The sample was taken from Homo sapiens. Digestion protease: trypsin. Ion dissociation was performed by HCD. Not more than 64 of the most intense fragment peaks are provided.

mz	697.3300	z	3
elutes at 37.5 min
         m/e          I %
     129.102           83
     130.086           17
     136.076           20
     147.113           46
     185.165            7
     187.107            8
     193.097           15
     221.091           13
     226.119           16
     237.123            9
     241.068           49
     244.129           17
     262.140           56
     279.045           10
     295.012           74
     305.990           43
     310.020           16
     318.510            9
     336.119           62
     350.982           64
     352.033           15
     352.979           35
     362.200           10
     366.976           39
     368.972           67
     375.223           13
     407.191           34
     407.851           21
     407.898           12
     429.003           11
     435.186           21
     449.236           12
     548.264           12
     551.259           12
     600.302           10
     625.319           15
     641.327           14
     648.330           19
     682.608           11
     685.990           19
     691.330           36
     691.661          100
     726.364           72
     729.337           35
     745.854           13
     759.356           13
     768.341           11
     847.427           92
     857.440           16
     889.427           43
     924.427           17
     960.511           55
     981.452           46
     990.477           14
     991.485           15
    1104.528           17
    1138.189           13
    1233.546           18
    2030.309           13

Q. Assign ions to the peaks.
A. 147.11 is y1 +K, 262.14 is y2 +D, 375.22 is y3 +L, 625.32 is y5 +SY, 726.36 is y6 +T, 889.43 is y7 +Y, 990.48 is y8 +T, 1104.53 is y9 +N, 745.85 is y12(2+) +EKE, 981.45 is y16(2+), 244.13 is b2 +KD, 600.30 is b5 +EQV, 729.34 is b6 +E, 857.44 is b7 +K, 129.10 is y1-H2O, 130.09 is y1-NH3, 226.12 is b2-H2O, 768.34 is b13-NH3(2+), 691.33 is p-H2O(3+), 691.66 is p-NH3(3+), 136.08 is imm. Y, 991.49 is y8 13C

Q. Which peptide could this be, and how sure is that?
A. KDEQVEKENTYTSYLDK [fairly confident, 90%]

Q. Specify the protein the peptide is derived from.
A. Mitogen-activated protein kinase 6 (MAPK6, Q16659), residues 615 to 631.

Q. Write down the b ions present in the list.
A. b2, b5, b6 and b7.

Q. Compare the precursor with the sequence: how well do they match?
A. Calculated m/z: 697.3357; error: -8.1 ppm.